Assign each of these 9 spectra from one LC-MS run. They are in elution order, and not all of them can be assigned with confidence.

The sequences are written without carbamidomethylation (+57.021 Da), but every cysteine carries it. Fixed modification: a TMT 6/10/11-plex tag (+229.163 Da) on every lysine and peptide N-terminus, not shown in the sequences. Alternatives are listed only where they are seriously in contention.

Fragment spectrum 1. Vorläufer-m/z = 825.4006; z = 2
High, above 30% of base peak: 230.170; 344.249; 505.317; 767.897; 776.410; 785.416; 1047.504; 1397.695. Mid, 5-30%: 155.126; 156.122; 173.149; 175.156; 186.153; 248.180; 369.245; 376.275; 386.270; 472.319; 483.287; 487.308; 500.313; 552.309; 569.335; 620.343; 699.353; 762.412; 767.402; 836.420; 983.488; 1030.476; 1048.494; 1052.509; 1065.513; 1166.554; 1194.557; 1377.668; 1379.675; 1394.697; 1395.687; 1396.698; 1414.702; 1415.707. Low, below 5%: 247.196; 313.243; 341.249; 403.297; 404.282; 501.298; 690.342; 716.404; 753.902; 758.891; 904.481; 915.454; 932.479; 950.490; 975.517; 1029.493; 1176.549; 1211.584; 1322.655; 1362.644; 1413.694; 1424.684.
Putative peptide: RNSFS[+79.9663]EN[+0.9840]EK
Match probability: 80%
Competing matches: none
Observed mass: 1648.787 Da
Annotated peaks:
* 230.17 = cleaved tag
* 376.28 = y(1)
* 386.27 = b(1)
* 472.32 = a(2)
* 483.29 = b(2)-NH3
* 487.31 = y(2)-H2O
* 500.31 = b(2)
* 505.32 = y(2)
* 569.34 = b(3)-H2O
* 620.34 = y(3)
* 716.40 = b(4)-H2O
* 776.41 = precursor-H3PO4²⁺
* 932.48 = b(6)-H3PO4
* 1047.50 = b(7)-H3PO4
* 1052.51 = y(7)-H3PO4
* 1166.55 = y(8)-H3PO4
* 1176.55 = b(8)-H3PO4

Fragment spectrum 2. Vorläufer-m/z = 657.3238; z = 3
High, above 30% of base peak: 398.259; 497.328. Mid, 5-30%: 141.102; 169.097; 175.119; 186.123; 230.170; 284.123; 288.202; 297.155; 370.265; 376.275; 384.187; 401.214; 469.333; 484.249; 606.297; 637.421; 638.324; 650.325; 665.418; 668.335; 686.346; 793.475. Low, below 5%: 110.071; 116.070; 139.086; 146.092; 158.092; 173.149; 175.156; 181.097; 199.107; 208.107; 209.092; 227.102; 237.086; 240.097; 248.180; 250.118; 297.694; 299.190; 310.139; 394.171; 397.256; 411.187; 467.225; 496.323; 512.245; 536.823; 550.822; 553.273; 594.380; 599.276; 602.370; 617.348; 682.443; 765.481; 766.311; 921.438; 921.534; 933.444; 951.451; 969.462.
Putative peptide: PAVPAQQPADPST[+79.9663]PER
Match probability: 95%
Competing matches: none
Modified residues: phosphorylation on T13 | Precursor mass error: -0.7 ppm | Bond coverage: 9 of 15 | From protein: Zinc finger protein 185 (ZNF185, O15231) | Observed mass: 1968.950 Da
Annotated peaks:
* 141.10 = internal PA-CO
* 158.09 = y(1)-NH3
* 169.10 = internal PA
* 175.12 = y(1)
* 199.11 = internal PE-CO
* 209.09 = internal PE-H2O
* 227.10 = internal PE
* 230.17 = cleaved tag
* 284.12 = internal PAD
* 297.16 = internal PAQ
* 370.27 = a(2)
* 384.19 = y(3)-NH3
* 398.26 = b(2)
* 401.21 = y(3)
* 469.33 = a(3)
* 484.25 = y(4)-H3PO4
* 497.33 = b(3)
* 594.38 = b(4)
* 637.42 = a(5)
* 665.42 = b(5)
* 668.34 = y(6)-H3PO4
* 765.48 = a(6)
* 766.31 = y(6)
* 793.48 = b(6)
* 921.53 = b(7)
* 951.45 = y(9)-H3PO4

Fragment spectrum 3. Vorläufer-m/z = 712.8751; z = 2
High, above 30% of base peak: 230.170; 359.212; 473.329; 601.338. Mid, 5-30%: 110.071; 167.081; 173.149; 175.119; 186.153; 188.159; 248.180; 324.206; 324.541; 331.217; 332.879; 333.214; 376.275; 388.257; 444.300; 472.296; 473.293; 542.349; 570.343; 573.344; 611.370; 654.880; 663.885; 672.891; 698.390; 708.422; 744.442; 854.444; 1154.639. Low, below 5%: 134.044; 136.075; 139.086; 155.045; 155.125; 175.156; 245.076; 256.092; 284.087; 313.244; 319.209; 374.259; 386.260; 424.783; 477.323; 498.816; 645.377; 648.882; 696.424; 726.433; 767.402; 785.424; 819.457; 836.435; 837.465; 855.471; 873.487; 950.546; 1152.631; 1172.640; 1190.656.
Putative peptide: ELEPSS[+79.9663]PK
Match probability: 99%
Competing matches: none
Modified residues: phosphorylation on S6 | Precursor mass error: -0.6 ppm | Bond coverage: 7 of 7 | From protein: PHD finger protein 6 (PHF6, Q8IWS0) | Observed mass: 1423.736 Da
Annotated peaks:
* 230.17 = cleaved tag
* 331.22 = a(1)
* 359.21 = b(1)
* 376.28 = y(1)
* 444.30 = a(2)
* 472.30 = b(2)
* 473.33 = y(2)
* 542.35 = y(3)-H3PO4
* 573.34 = a(3)
* 601.34 = b(3)
* 663.89 = precursor-H3PO4²⁺
* 698.39 = b(4)
* 726.43 = y(5)-H3PO4
* 785.42 = b(5)
* 854.44 = b(6)-H3PO4
* 855.47 = y(6)-H3PO4

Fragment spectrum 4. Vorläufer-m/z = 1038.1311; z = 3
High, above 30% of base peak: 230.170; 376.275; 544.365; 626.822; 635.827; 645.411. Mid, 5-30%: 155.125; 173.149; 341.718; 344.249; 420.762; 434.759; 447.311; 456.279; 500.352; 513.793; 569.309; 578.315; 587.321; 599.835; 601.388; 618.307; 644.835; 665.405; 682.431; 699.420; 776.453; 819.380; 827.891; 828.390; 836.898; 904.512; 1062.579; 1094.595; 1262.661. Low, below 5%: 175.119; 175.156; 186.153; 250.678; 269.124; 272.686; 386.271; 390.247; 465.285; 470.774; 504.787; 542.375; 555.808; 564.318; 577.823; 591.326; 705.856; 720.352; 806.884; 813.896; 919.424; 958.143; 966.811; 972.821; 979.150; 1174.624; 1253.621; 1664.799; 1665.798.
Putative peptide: RRAS[+79.9663]WASENGET[+79.9663]DAEGTQMTPAK isolated at M+1
Match probability: 95%
Competing matches: none
Modified residues: phosphorylation on S4 and phosphorylation on T12 | Bond coverage: 10 of 22 | From protein: General transcription factor 3C polypeptide 1 (GTF3C1, Q12789) | Observed mass: 3111.371 Da (M+1 peak)
Annotated peaks:
* 230.17 = cleaved tag
* 272.69 = y(3)²⁺
* 341.72 = b(4)-H3PO4²⁺
* 376.28 = y(1)
* 386.27 = b(1)
* 434.76 = b(5)-H3PO4²⁺
* 447.31 = y(2)
* 513.79 = b(7)-H3PO4²⁺
* 542.38 = b(2)
* 544.37 = y(3)
* 578.32 = b(8)-H3PO4²⁺
* 645.41 = y(4)
* 682.43 = b(4)-H3PO4
* 776.45 = y(5)
* 904.51 = y(6)
* 1062.58 = y(8)
* 1262.66 = y(10)

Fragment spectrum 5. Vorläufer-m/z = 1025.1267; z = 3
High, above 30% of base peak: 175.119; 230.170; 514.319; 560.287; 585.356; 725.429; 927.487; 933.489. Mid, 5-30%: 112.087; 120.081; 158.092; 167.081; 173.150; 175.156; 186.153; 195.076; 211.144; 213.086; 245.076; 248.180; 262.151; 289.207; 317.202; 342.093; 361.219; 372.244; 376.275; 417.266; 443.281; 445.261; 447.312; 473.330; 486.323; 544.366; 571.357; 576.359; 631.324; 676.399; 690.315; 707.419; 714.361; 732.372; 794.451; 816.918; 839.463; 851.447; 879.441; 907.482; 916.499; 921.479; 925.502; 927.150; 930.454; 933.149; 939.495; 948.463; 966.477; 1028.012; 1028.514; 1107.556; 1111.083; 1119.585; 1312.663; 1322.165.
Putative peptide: SQDATFS[+79.9663]PGS[+79.9663]EQAEKS[+79.9663]PGPIVSR
Match probability: 75%
Competing matches: none
Observed mass: 3072.358 Da
Annotated peaks:
* 112.09 = Imm-R-NH3
* 120.08 = Imm-F
* 158.09 = y(1)-NH3
* 175.12 = y(1)
* 230.17 = cleaved tag
* 262.15 = y(2)
* 289.21 = a(1)
* 317.20 = b(1)
* 361.22 = y(3)
* 417.27 = a(2)
* 445.26 = b(2)
* 560.29 = b(3)
* 571.36 = y(5)
* 576.36 = y(9)-H3PO4²⁺
* 631.32 = b(4)
* 676.40 = y(11)-H3PO4²⁺
* 707.42 = y(7)-H2O
* 714.36 = b(5)-H2O
* 725.43 = y(7)
* 732.37 = b(5)
* 794.45 = y(8)-H3PO4
* 851.45 = a(6)
* 879.44 = b(6)
* 948.46 = b(7)-H3PO4

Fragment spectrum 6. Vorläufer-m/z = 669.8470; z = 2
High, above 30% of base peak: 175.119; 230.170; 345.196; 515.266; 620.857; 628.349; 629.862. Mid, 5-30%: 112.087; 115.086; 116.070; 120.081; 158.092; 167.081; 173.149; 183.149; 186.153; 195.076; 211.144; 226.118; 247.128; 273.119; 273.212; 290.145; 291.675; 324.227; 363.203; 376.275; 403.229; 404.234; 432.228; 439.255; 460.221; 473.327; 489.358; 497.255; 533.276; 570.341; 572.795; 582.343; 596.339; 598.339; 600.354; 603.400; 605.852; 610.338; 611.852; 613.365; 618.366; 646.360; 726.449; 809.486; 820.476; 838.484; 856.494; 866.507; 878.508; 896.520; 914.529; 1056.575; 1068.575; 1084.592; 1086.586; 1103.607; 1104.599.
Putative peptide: DST[+79.9663]LPLIDR
Match probability: 99%
Competing matches: none
Modified residues: phosphorylation on T3 | Precursor mass error: -0.0 ppm | Bond coverage: 7 of 8 | From protein: Catenin delta-1 (CTNND1, O60716) | Observed mass: 1337.679 Da
Annotated peaks:
* 112.09 = Imm-R-NH3
* 158.09 = y(1)-NH3
* 175.12 = y(1)
* 183.15 = internal LP-CO
* 211.14 = internal LP
* 230.17 = cleaved tag
* 273.12 = y(2)-NH3
* 290.15 = y(2)
* 324.23 = internal LPL
* 345.20 = b(1)
* 403.23 = y(3)
* 404.23 = a(2)
* 432.23 = b(2)
* 439.26 = internal PLID
* 515.27 = b(3)-H3PO4
* 596.34 = y(5)-NH3
* 613.37 = y(5)
* 620.86 = precursor-H3PO4²⁺
* 628.35 = b(4)-H3PO4
* 726.45 = y(6)
* 809.49 = y(7)-H3PO4
* 838.48 = b(6)-H3PO4
* 896.52 = y(8)-H3PO4

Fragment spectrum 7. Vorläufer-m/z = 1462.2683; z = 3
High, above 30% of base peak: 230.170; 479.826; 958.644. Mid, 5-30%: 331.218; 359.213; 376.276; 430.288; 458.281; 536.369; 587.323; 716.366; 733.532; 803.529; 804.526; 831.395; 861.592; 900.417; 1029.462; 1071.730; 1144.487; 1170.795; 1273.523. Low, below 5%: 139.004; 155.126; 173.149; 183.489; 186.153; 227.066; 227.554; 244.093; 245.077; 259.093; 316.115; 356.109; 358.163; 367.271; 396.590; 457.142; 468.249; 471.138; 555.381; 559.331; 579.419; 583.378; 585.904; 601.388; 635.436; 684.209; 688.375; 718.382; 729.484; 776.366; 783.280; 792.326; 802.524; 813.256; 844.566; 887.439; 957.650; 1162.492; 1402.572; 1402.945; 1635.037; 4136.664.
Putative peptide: EVEEDS[+79.9663]EDEEM[+15.9949]S[+79.9663]EDEEDDS[+79.9663]SGEEVVIPQKK
Match probability: 40%
Competing matches: EVEEDS[+79.9663]EDEEM[+15.9949]S[+79.9663]EDEEDDSS[+79.9663]GEEVVIPQKK, probability 30%; EVEEDS[+79.9663]EDEEM[+15.9949]SEDEEDDS[+79.9663]S[+79.9663]GEEVVIPQKK, probability 25%
The fragments leave the site open.
From protein: Nucleolin (NCL, P19338) | Observed mass: 4383.783 Da
Annotated peaks for the leading candidate:
* 227.07 = internal ED-H2O
* 230.17 = cleaved tag
* 245.08 = internal ED
* 259.09 = internal EE
* 316.12 = internal GEE
* 331.22 = a(1)
* 358.16 = internal VEE
* 359.21 = b(1)
* 367.27 = y(2)²⁺
* 376.28 = y(1)
* 430.29 = a(2)
* 458.28 = b(2)
* 479.83 = y(4)²⁺
* 536.37 = y(5)²⁺
* 559.33 = a(3)
* 583.38 = internal PQK
* 585.90 = y(6)²⁺
* 587.32 = b(3)
* 635.44 = y(7)²⁺
* 688.38 = a(4)
* 716.37 = b(4)
* 733.53 = y(2)
* 831.40 = b(5)
* 844.57 = y(3)-NH3
* 861.59 = y(3)
* 900.42 = b(6)-H3PO4
* 958.64 = y(4)
* 1029.46 = b(7)-H3PO4
* 1071.73 = y(5)
* 1144.49 = b(8)-H3PO4
* 1170.80 = y(6)
* 1273.52 = b(9)-H3PO4
* 1402.57 = b(10)-H3PO4

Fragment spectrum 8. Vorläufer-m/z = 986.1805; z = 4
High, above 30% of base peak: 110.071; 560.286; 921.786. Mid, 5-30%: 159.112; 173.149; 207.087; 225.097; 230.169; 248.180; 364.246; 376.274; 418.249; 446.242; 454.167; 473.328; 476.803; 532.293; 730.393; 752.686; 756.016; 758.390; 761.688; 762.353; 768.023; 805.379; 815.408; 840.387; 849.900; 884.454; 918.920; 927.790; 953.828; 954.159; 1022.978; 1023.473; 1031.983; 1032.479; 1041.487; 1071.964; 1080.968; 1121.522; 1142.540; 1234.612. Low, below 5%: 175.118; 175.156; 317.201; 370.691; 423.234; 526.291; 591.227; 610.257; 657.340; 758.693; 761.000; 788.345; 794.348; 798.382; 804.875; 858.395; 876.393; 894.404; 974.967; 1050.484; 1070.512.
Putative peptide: SENPTGPTEGSDRSAS[+79.9663]S[+79.9663]LNHT[+79.9663]ILAGVHSNDHSVV
Match probability: 10%
Competing matches: SENPTGPTEGS[+79.9663]DRSAS[+79.9663]S[+79.9663]LNHTILAGVHSNDHSVV, probability 5%; SENPTGPTEGS[+79.9663]DRS[+79.9663]ASS[+79.9663]LNHTILAGVHSNDHSVV, probability 5%; SENPTGPTEGS[+79.9663]DRS[+79.9663]AS[+79.9663]SLNHTILAGVHSNDHSVV, probability 5%
The fragments leave the site open.
Observed mass: 3940.693 Da
Annotated peaks for the leading candidate:
* 110.07 = Imm-H
* 207.09 = internal HS-H2O
* 225.10 = internal HS
* 230.17 = cleaved tag
* 317.20 = b(1)
* 418.25 = a(2)
* 423.23 = y(4)-H2O
* 446.24 = b(2)
* 454.17 = internal HSND
* 532.29 = a(3)
* 560.29 = b(3)
* 657.34 = b(4)
* 730.39 = a(5)
* 758.39 = b(5)
* 798.38 = b(6)-NH3
* 815.41 = b(6)
* 849.90 = b(15)-NH3²⁺
* 858.40 = b(15)²⁺
* 876.39 = y(8)-H2O
* 894.40 = y(8)
* 1032.48 = y(10)-H2O
* 1050.48 = y(10)
* 1121.52 = y(11)
* 1142.54 = b(9)
* 1234.61 = y(12)

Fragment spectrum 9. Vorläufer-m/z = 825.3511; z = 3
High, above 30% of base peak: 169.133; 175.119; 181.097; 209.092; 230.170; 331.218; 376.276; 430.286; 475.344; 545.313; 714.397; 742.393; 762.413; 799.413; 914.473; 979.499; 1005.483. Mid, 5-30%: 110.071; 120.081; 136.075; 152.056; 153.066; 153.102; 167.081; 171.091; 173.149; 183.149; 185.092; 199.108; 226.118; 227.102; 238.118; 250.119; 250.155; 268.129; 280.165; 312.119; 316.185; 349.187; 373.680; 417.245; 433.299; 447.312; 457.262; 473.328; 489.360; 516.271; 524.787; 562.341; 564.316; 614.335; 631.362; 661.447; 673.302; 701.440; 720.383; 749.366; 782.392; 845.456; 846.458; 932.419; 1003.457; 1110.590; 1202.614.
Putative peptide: TVDS[+79.9663]QGPT[+79.9663]PVCT[+79.9663]PTFLER
Match probability: 75%
Competing matches: none
Observed mass: 2473.031 Da
Annotated peaks:
* 120.08 = Imm-F
* 175.12 = y(1)
* 230.17 = cleaved tag
* 331.22 = b(1)
* 417.25 = y(3)
* 430.29 = b(2)
* 545.31 = b(3)
* 564.32 = y(4)
* 614.34 = b(4)-H3PO4
* 742.39 = b(5)-H3PO4
* 762.41 = y(6)
* 799.41 = b(6)-H3PO4
* 845.46 = y(7)-H3PO4
* 1005.48 = y(8)-H3PO4

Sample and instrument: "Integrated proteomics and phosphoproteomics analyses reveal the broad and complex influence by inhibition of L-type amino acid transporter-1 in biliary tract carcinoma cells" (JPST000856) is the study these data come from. Source species: Homo sapiens. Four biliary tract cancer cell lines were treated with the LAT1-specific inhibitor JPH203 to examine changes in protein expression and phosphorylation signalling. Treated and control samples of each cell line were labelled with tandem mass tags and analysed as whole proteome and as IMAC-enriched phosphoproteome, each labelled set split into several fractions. Recorded for this sample: strain: HuCCT1; material: biliary tract cancer cells; extract: IMAC phosphopeptide enrichment. For digestion, trypsin was used. MS used: Q Exactive.